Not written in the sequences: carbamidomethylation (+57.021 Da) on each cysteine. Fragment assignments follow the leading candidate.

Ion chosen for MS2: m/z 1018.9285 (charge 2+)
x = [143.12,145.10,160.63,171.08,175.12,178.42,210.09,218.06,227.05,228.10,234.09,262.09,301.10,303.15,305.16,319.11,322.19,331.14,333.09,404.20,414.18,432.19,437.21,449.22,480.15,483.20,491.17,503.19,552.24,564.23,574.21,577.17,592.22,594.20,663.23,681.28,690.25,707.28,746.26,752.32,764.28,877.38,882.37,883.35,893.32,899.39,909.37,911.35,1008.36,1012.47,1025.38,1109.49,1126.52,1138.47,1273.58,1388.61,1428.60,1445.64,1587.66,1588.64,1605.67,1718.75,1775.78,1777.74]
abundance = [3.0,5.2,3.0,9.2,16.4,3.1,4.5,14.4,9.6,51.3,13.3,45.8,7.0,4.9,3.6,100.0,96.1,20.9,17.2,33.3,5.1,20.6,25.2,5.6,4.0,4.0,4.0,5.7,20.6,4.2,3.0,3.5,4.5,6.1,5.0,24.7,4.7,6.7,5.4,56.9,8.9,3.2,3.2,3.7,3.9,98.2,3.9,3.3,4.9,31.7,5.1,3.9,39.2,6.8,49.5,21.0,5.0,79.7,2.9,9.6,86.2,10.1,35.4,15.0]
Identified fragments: 175.12 is y1; 218.06 is internal CG; 234.09 is a2; 262.09 is b2; 301.10 is b3-H2O; 305.16 is y2-NH3; 319.11 is b3; 322.19 is y2; 331.14 is internal CGL; 333.09 is internal CGD; 404.20 is a4; 414.18 is b4-H2O; 432.19 is b4; 437.21 is y3; 480.15 is internal CGDF; 491.17 is internal CGLC; 552.24 is y4; 564.23 is a5; 574.21 is b5-H2O; 592.22 is b5; 681.28 is y5; 746.26 is b7-H2O; 752.32 is y6; 764.28 is b7; 893.32 is b8-H2O; 899.39 is y7; 1008.36 is b9-NH3; 1012.47 is y8; 1025.38 is b9; 1109.49 is y9-NH3; 1126.52 is y9; 1138.47 is b10; 1273.58 is y10; 1388.61 is y11; 1428.60 is y12-NH3; 1445.64 is y12; 1587.66 is y13-H2O; 1588.64 is y13-NH3; 1605.67 is y13; 1718.75 is y14; 1775.78 is y15
Rank 1: TCGLCGDFNIFAEDDFR - very high, 99%
Modified residues: only the fixed ones; Precursor error: +1.0 ppm; Share of listed intensity explained: 86%; Bonds covered: 15 of 16; Residues the ladder does not order: T1-C2

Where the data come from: organism=Mus musculus. Experimental condition: genotype: wild type; material: platelet releasate; treatment: thrombin 0.5 U/ml; time: 5 min; sex: male. The proteins underwent trypsin digestion. Acquisition details: instrument Q Exactive HF, fragmentation HCD.